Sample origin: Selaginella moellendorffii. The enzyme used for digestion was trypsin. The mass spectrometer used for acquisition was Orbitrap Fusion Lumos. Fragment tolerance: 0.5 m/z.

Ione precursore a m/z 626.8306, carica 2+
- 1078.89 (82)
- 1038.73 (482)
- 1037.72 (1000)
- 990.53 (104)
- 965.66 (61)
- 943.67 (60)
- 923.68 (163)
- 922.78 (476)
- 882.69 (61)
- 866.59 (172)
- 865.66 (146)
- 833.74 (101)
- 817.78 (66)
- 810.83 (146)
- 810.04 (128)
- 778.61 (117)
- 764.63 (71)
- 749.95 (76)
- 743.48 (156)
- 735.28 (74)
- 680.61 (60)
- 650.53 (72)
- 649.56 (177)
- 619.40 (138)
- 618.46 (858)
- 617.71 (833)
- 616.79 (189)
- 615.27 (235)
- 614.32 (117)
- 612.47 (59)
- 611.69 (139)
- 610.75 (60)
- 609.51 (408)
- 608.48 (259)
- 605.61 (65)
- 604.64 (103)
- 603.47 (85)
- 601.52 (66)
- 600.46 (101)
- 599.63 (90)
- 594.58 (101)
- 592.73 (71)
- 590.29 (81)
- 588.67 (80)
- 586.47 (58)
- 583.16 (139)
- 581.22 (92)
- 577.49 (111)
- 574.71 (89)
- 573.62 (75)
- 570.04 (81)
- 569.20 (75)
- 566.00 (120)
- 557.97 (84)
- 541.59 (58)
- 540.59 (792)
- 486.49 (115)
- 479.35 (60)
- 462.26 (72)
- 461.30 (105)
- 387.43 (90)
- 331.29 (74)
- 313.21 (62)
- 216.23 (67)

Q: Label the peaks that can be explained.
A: 216.23 (b2); 313.21 (b3-H2O); 331.29 (b3); 387.43 (y3); 486.49 (y4); 586.47 (b6-H2O); 617.71 (prec-H2O++); 649.56 (y5); 650.53 (y5 M+1); 778.61 (y6); 865.66 (y7); 866.59 (b8); 922.78 (y8); 923.68 (y8 M+1); 965.66 (b9); 1037.72 (y9); 1038.73 (y9 M+1)

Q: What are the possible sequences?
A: SKDGSEYVVIR (very strong)